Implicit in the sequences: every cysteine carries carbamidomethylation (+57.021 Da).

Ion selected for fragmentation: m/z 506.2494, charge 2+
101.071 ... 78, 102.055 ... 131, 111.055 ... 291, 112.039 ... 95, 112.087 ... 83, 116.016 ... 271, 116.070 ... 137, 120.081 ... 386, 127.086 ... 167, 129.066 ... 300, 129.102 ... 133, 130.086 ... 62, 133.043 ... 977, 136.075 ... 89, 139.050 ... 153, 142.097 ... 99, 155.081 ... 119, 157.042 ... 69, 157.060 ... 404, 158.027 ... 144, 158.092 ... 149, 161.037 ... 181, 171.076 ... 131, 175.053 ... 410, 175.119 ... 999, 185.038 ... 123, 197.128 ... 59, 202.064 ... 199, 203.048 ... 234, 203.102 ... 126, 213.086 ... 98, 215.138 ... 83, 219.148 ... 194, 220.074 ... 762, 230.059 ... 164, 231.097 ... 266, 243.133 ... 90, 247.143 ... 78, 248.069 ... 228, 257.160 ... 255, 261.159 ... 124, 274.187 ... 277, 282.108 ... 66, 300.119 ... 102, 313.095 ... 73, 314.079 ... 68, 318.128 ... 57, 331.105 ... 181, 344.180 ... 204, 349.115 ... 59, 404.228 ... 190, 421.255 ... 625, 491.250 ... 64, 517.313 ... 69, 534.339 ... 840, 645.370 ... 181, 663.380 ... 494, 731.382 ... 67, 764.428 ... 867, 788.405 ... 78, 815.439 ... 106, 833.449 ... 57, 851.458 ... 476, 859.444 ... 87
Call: CSTELFVR
Probability correct: 99%
Elemental formula: C43H70N12O14S; From protein: Myosin-binding protein C, slow-type (MYBPC1, Q00872); Location: 331-338; Taxon: Homo sapiens; Precursor neutral mass: 1010.484 Da; Order not fixed by the main ion series: none
Fragment assignments: 102.055 (immonium E); 112.087 (immonium R-NH3); 120.081 (immonium F); 133.043 (a1); 158.092 (y1-NH3); 175.119 (y1); 203.102 (internal-TE-CO); 213.086 (internal-TE-H2O); 215.138 (internal-EL-CO); 219.148 (internal-FV-CO); 220.074 (a2); 230.059 (b2-H2O); 231.097 (internal-TE); 243.133 (internal-EL); 247.143 (internal-FV); 248.069 (b2); 257.160 (y2-NH3); 261.159 (internal-LF); 274.187 (y2); 300.119 (internal-STE-H2O); 318.128 (internal-STE); 331.105 (b3-H2O); 344.180 (internal-TEL); 349.115 (b3); 404.228 (y3-NH3); 421.255 (y3); 491.250 (internal-TELF); 517.313 (y4-NH3); 534.339 (y4); 645.370 (y5-H2O); 663.380 (y5); 764.428 (y6); 833.449 (y7-H2O); 851.458 (y7)

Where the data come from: The sample comes from Homo sapiens. Dupuytren's disease tissue (cord and nodule) and normal palmar fascia from surgical patients were cultured as explants with heavy lysine labelling, and tissue extracts were analysed by label-free proteomics to compare matrisomal protein composition. Tissue was processed with or without a chondroitinase ABC pretreatment step before sequential guanidine and RapiGest extraction. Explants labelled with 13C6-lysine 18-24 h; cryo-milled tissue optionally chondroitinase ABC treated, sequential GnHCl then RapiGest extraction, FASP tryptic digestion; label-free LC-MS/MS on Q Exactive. Experimental condition: material: normal palmar fascia explant tissue; clinical group: normal (carpal tunnel surgery control). Proteins were proteolysed with trypsin. Data were collected on Q Exactive.